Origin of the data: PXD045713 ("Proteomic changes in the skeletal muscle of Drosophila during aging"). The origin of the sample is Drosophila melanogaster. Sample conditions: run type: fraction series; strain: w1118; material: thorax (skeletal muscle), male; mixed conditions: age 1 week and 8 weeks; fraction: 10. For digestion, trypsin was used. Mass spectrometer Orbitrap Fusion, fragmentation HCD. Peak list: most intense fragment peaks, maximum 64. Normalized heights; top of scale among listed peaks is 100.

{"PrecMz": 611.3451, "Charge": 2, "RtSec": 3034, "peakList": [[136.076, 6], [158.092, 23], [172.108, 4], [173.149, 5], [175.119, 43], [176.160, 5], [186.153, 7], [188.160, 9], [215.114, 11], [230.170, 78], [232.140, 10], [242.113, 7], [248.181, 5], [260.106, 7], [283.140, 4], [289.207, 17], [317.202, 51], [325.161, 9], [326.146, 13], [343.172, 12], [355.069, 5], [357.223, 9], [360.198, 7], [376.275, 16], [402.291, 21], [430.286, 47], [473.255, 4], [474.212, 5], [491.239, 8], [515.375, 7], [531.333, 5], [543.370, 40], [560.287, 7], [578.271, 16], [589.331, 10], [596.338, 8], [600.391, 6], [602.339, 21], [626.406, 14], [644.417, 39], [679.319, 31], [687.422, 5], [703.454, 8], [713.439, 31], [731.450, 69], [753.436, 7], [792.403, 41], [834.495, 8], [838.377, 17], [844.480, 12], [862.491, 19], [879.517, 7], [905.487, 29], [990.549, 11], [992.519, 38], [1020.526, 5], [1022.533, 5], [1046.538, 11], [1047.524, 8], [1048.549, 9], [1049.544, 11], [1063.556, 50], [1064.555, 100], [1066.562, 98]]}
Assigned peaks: 175.119: y_1 +R, 232.140: y_2 +G, 360.198: y_3 +Q, 491.239: y_4 +M, 578.271: y_5 +S, 679.319: y_6 +T, 792.403: y_7 +L, 905.487: y_8 +I, 317.202: b_1 +[TMT6plex]-S, 430.286: b_2 +I, 543.370: b_3 +L, 644.417: b_4 +T, 731.450: b_5 +S, 862.491: b_6 +M, 990.549: b_7 +Q, 158.092: y_1-17, 215.114: y_2-17, 343.172: y_3-17, 474.212: y_4-17, 626.406: b_4-18, 713.439: b_5-18, 844.480: b_6-18, 289.207: a_1, 402.291: a_2, 515.375: a_3, 703.454: a_5, 834.495: a_6, 602.339: precursor-18^2, 260.106: MQ internal, 230.170: whole tag
Top candidate: [TMT6plex]-SILTSMQGR - 0.99
Modified residues: a TMT 6/10/11-plex tag on the N-terminus
Chemical formula: C48[13C]4H93N14[15N]O16S
Monoisotopic mass: 1220.6750 Da
Matched intensity: 59%
Protein: GM04645p (Ugt302C1, Q9VGT3)
Position in protein: 78-86
Species: Drosophila melanogaster
Neutral mass: 1220.676 Da
Residues the ladder does not order: none